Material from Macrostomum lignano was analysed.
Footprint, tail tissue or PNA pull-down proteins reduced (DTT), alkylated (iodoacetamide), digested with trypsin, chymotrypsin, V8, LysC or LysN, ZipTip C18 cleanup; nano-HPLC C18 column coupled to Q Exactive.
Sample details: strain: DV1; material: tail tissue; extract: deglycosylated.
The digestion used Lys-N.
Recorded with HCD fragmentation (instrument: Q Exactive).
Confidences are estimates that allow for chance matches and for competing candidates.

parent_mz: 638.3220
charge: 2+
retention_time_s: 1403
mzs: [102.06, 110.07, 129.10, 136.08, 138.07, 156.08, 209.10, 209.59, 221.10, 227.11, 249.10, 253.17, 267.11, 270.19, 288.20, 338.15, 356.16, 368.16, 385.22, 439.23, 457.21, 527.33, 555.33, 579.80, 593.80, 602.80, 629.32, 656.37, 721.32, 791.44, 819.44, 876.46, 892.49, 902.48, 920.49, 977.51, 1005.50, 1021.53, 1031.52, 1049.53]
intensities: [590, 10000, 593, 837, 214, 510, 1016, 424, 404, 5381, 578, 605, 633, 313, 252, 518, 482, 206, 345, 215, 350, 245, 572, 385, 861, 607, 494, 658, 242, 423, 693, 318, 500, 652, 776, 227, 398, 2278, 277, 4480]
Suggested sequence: IRDAVTYTEHA
Estimated confidence: 99%
Mods: none
Chemical formula: C55H86N16O19
Precursor error: +3.1 ppm
Share of listed intensity explained: 89%
Bond coverage: 8 of 10
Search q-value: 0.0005
Neutral mass: 1274.629 Da
Residues whose order the peaks leave open: I1-R2, A4-V5
Ions assigned:
y2 227.11
y3 356.16
y4 457.21
y6 721.32
b2 270.19
b3 385.22
b5 555.33
b6 656.37
b7 819.44
b8 920.49
b9 1049.53
b10^2 593.80
y2-H2O 209.10
y3-H2O 338.15
b2-NH3 253.17
b4-NH3 439.23
b8-H2O 902.48
b9-H2O 1031.52
a5 527.33
a7 791.44
a8 892.49
a9 1021.53
precursor-H2O^2 629.32
internal EH-H2O 249.10
internal EH 267.11
internal TEH 368.16
imm(E) 102.06
imm(H) 110.07
imm(Y) 136.08